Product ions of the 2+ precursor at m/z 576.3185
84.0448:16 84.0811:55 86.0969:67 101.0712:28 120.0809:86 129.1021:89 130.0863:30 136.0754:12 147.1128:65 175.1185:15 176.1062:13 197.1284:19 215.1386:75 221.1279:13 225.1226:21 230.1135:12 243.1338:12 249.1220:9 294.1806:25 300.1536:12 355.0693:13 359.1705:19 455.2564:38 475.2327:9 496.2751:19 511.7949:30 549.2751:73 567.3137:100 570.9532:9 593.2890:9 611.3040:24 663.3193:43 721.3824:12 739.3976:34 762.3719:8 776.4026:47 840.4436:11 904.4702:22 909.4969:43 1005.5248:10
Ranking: {"ELGLKDTTFK": 0.99}
PTMs: none; Elemental formula: C52H86N12O17; Monoisotopic mass: 1150.6234 Da; Precursor mass error: -0.8 ppm; Explained intensity: 73%; Cleavages seen: 8 of 9; Source protein: serine-type D-Ala-D-Ala carboxypeptidase (BATR1942_10020, A0ABM5LYH5); Protein positions: 153-162; Stretches of unproven order: none
Matched peaks:
84.0448 imm(E-H2O)
84.0811 imm(K-NH3)
86.0969 imm(L/I)
120.0809 imm(F)
129.1021 y(1)-H2O
130.0863 y(1)-NH3
147.1128 y(1)
215.1386 a(2)
221.1279 internal TF-CO
225.1226 b(2)-H2O
243.1338 b(2)
249.1220 internal TF
294.1806 y(2)
300.1536 b(3)
455.2564 y(8)++
496.2751 y(4)
511.7949 y(9)++
567.3137 prec-H2O++
593.2890 y(5)-H2O
611.3040 y(5)
721.3824 y(6)-H2O
739.3976 y(6)
840.4436 b(8)-H2O
909.4969 y(8)
1005.5248 b(9)

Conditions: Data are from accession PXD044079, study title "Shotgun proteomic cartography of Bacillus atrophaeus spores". The sample was obtained from Bacillus atrophaeus ATCC 9372. Experimental condition: strain: ATCC 9372; material: spores; extract: SDS-PAGE single band, trypsin digest. Cleavage enzyme: trypsin. Spectra were acquired on Q Exactive HF.